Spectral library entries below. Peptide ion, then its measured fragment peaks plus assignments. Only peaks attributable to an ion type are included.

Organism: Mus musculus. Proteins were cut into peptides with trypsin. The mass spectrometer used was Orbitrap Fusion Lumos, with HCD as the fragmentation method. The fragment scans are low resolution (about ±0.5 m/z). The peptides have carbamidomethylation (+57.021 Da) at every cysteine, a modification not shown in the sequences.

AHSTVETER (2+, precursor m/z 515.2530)
110.05 (I=12.9) "imm(H)",
175.21 (I=10.2) "y(1)",
181.22 (I=21.1) "a(2)",
209.40 (I=87.0) "b(2)",
278.24 (I=6.2) "b(3)-H2O",
296.30 (I=8.1) "b(3)",
405.21 (I=7.0) "y(3)",
479.91 (I=41.0) "y(8)++",
506.45 (I=100.0) "p-H2O++",
534.21 (I=5.5) "y(4)",
633.27 (I=9.6) "y(5)",
734.41 (I=25.4) "y(6)",
735.42 (I=8.0) "y(6) isotope",
803.43 (I=6.7) "y(7)-H2O",
821.51 (I=53.7) "y(7)"
Conf.: 99%

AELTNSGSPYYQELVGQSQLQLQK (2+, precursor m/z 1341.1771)
201.25 (I=24.6) "b(2)",
257.28 (I=18.2) "y(2)-H2O",
275.39 (I=43.3) "y(2)",
314.28 (I=18.3) "b(3)",
370.28 (I=11.5) "y(3)-H2O",
388.42 (I=81.5) "y(3)",
397.32 (I=21.1) "b(4)-H2O",
415.46 (I=26.8) "b(4)",
498.44 (I=16.6) "y(4)-H2O",
499.43 (I=25.6) "y(4)-NH3",
511.32 (I=23.2) "b(5)-H2O",
516.43 (I=100.0) "y(4)",
517.52 (I=19.5) "y(4) isotope",
529.29 (I=21.2) "b(5)",
598.36 (I=14.9) "b(6)-H2O",
616.60 (I=27.4) "b(6)",
629.49 (I=72.7) "y(5)",
630.53 (I=19.1) "y(5) isotope",
656.27 (I=14.4) "b(7)-NH3",
673.58 (I=17.7) "b(7)",
742.33 (I=44.5) "b(8)-H2O",
743.45 (I=57.5) "b(8)-NH3",
757.45 (I=25.4) "y(6)",
760.41 (I=54.9) "b(8)",
844.62 (I=42.7) "y(7)",
1129.04 (I=53.7) "y(10)",
1241.83 (I=44.2) "y(11)",
1242.78 (I=22.6) "y(11) isotope",
1311.65 (I=12.8) "b(12)"
Conf.: 99%

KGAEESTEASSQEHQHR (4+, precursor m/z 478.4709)
129.11 (I=26.3) "b(3)++",
369.15 (I=21.2) "b(4)-NH3",
461.40 (I=88.6) "y(7)++",
474.19 (I=49.4) "p-H2O++++",
504.85 (I=61.1) "y(8)++",
540.30 (I=100.0) "y(9)++",
604.95 (I=66.9) "y(10)++",
655.59 (I=32.7) "y(11)++",
685.32 (I=32.2) "b(7)-H2O"
Conf.: 98%